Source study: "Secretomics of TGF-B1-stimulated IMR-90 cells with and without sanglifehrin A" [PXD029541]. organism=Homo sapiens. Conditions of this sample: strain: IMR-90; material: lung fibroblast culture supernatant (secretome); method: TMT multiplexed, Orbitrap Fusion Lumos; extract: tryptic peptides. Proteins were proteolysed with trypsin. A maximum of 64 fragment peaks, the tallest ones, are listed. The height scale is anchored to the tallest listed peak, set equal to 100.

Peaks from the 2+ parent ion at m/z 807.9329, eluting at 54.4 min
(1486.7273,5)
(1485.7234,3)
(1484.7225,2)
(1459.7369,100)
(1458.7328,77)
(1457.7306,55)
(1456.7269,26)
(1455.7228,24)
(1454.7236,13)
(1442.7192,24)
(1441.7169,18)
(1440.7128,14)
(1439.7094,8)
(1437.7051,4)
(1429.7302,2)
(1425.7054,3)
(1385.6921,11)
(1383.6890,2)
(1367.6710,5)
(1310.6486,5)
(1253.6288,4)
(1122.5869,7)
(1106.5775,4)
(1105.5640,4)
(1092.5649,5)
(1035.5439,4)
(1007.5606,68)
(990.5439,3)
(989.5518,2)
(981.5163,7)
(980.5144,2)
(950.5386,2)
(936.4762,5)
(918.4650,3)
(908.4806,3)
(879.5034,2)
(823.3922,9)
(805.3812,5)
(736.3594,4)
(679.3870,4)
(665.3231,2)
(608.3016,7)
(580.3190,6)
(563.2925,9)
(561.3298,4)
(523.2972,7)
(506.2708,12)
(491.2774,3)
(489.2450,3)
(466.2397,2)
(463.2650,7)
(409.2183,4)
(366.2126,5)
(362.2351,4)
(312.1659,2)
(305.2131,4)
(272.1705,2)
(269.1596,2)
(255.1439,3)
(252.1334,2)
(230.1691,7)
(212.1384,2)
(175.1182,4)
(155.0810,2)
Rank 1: [TMTpro]-GMDGASIVGPPGPR (confident, 99%)
Modified residues: a TMTpro tag on the N-terminus
Chemical formula: C63[13C]7H116N18[15N]2O21S
Calculated monoisotopic mass: 1613.8520 Da
Explained intensity: 30%
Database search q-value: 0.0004
From protein: Collagen alpha-1(XV) chain (COL15A1, P39059)
Position in protein: 779-792
Protein's organism: Homo sapiens
Labelled peaks: 175.1182 y1+; 252.1334 int GPP; 255.1439 y2-NH3+; 272.1705 y2+; 305.2131 intact tag; 312.1659 y3-NH3+; 362.2351 b1+; 409.2183 y4-NH3+; 506.2708 y5-NH3+; 523.2972 y5+; 563.2925 y6-NH3+; 580.3190 y6+; 608.3016 b3+; 665.3231 b4+; 679.3870 y7+; 736.3594 b5+; 805.3812 b6-H2O+; 823.3922 b6+; 879.5034 y9+; 908.4806 a7+; 918.4650 b7-H2O+; 936.4762 b7+; 950.5386 y10+; 989.5518 y11-H2O+; 1007.5606 y11+; 1035.5439 b8+; 1092.5649 b9+; 1105.5640 y12-NH3+; 1122.5869 y12+; 1253.6288 y13+